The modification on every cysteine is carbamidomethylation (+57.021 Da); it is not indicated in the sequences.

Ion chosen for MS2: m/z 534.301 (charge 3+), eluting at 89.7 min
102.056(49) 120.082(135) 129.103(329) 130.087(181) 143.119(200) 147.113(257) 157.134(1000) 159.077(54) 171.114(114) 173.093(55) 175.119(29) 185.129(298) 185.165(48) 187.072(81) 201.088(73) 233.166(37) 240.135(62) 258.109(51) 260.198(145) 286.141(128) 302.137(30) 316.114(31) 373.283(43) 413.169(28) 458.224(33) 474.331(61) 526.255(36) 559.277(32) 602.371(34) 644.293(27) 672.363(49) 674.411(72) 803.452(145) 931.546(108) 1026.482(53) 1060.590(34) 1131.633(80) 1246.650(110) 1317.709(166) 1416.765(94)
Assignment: AIVADAEKEAETLLK
Reliability: 0.99
Chemical formula: C70H121N17O25 | Calculated monoisotopic mass: 1599.8720 Da | Explained intensity: 84% | Bond coverage: 11 of 14 | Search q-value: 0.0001 | Stretches of unproven order: A1-I2, V3-A4, A10-E11
Marked peaks: 147.113 [y1], 260.198 [y2], 373.283 [y3], 474.331 [y4], 674.411 [y6], 803.452 [y7], 931.546 [y8], 1060.590 [y9], 1131.633 [y10], 1246.650 [y11], 1416.765 [y13], 185.129 [b2], 129.103 [y1-H2O], 130.087 [y1-NH3], 157.134 [a2], 143.119 [int(VA-CO)], 159.077 [int(AD-CO)], 171.114 [int(VA)], 173.093 [int(AE-CO)], 187.072 [int(AD)], 201.088 [int(AE)], 258.109 [int(ADA)], 286.141 [int(VAD)], 302.137 [int(AET)], 316.114 [int(DAE)], 458.224 [int(AEKE)], 102.056 [imm E]

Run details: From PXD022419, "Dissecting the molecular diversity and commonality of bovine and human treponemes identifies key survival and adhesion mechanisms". Conditions of this sample: organism: Treponema sp. T19; material: cell pellet. The protein sample was treated with trypsin for digestion. What were the spectra measured on? Q Exactive.